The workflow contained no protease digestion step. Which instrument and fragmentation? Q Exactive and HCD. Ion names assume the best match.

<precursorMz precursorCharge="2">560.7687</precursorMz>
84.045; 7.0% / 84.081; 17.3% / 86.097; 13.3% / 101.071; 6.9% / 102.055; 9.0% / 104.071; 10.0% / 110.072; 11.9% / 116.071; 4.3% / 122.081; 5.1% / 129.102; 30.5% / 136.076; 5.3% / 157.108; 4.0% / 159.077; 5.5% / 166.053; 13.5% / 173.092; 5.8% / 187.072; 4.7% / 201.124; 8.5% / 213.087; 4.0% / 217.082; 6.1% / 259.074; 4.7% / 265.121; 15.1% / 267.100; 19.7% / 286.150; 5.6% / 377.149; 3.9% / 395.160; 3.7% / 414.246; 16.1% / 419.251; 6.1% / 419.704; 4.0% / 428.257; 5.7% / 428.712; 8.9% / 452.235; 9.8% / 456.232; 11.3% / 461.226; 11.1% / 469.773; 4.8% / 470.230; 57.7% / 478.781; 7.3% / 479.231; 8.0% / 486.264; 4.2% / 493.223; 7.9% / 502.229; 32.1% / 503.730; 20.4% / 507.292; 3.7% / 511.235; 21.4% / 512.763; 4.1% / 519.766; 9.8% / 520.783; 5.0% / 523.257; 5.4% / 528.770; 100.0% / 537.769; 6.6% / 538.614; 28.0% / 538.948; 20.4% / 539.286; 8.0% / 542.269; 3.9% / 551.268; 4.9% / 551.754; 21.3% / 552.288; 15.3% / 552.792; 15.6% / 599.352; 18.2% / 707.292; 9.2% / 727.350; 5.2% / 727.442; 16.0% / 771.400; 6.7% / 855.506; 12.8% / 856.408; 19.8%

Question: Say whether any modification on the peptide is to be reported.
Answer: Yes, modified as follows: oxidation on M8.

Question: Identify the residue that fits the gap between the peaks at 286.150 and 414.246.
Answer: Subtraction gives 128.096, which matches the residue mass of lysine (K) (128.095).

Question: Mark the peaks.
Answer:
y2+: 265.121
y6+: 707.292
b2+: 286.150
b3+: 414.246
b7+: 856.408
b7++: 428.712
b8++: 502.229
y2-CH4SO+: 201.124
b7-H2O++: 419.704
b8-H2O++: 493.223
parent-CH4SO++: 528.770
Imm-E-H2O: 84.045
Imm-K-NH3: 84.081
Imm-E: 102.055

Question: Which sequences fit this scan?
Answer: REKPSEEM[Oxidation]V [secure, 99%]
Probable second peptide in the scan: RETVIKQTM[Oxidation], charge 2, m/z 561.30; its peaks: y1+ 166.053, y2+ 267.100, y3+ 395.160, b4+ 486.264, y4+ 523.257, b5+ 599.352, b6+ 727.442, b7+ 855.506